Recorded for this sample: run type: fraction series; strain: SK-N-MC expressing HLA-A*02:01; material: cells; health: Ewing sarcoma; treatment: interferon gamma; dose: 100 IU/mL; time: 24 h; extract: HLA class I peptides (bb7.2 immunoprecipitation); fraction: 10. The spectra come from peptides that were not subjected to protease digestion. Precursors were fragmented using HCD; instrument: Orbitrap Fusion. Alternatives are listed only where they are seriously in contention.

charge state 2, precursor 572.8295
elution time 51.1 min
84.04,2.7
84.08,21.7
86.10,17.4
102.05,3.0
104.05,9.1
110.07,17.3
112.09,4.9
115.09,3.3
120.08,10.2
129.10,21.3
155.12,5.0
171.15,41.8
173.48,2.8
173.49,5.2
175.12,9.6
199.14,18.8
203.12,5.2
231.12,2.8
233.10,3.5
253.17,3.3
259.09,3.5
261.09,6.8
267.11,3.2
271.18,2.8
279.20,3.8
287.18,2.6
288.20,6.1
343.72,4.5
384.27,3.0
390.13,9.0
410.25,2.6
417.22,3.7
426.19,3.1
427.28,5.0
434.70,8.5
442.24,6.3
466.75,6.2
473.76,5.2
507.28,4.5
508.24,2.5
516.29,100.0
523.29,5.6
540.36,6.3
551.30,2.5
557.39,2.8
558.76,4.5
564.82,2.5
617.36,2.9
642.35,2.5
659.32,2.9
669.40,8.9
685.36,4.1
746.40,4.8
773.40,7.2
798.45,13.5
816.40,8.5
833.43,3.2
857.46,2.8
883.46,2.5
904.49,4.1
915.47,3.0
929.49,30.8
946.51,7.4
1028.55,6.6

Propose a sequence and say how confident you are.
{"VVMEEIRRL": "very high"}

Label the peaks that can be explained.
y2 288.20 | y4 557.39 | y4++ 279.20 | y5++ 343.72 | y7 946.51 | y7++ 473.76 | y8++ 523.29 | b2 199.14 | b7 857.46 | b8++ 507.28 | y2-NH3 271.18 | y3-NH3 427.28 | y4-NH3 540.36 | y5-NH3 669.40 | y6-NH3 798.45 | y7-NH3 929.49 | y8-NH3 1028.55 | a2 171.15 | int MEE 390.13 | immonium E-H2O 84.04 | immonium L/I 86.10 | immonium E 102.05 | immonium M 104.05 | immonium R-NH3 112.09

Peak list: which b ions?
b2, b7 and b8.

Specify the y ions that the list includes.
y2, y4, y5, y7 and y8.

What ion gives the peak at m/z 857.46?
m/z 857.46 is assigned as b7, that is, the first 7 residues (VVMEEIR), charge 1+.

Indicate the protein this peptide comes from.
Cysteine protease ATG4B (ATG4B, Q9Y4P1), residues 174 to 182.